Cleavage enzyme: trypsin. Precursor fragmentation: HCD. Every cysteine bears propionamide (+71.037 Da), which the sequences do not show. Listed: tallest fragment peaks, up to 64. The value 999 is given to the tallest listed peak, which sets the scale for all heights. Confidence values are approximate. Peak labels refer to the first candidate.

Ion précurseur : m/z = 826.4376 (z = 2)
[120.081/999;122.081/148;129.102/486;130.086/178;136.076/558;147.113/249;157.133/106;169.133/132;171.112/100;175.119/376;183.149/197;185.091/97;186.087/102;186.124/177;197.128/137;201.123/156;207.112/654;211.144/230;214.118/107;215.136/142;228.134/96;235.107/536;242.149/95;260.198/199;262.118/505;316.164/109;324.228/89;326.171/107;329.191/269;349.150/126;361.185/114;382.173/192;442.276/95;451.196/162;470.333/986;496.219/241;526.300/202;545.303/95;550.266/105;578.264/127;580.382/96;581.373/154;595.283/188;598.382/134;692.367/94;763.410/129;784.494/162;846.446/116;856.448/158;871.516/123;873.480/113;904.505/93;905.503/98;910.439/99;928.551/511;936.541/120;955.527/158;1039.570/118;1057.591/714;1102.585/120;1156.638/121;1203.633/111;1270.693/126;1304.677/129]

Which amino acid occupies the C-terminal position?
K (lysine).

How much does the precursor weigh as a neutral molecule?
1650.861 Da. Working: subtract the proton mass 1.00728 from the m/z, then multiply by 2.

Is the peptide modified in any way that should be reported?
No modifications to list.

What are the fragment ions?
147.113 y1 | 260.198 y2 | 470.333 y4 | 598.382 y5 | 784.494 y7 | 871.516 y8 | 928.551 y9 | 1057.591 y10 | 1156.638 y11 | 1270.693 y12 | 235.107 b2 | 382.173 b3 | 496.219 b4 | 595.283 b5 | 129.102 y1-H2O | 130.086 y1-NH3 | 581.373 y5-NH3 | 1039.570 y10-H2O | 578.264 b5-NH3 | 207.112 a2 | 183.149 internal PI-CO | 186.124 internal NV-CO | 211.144 internal PI | 214.118 internal NV | 228.134 internal VQ | 262.118 internal FN | 324.228 internal PII | 361.185 internal FNV | 120.081 immonium F

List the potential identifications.
SFFNVEGSSVQPIIK
Est. probability: 0.99
Other contenders: none

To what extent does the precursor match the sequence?
theoretical_mz=826.4381; error=-0.7 ppm.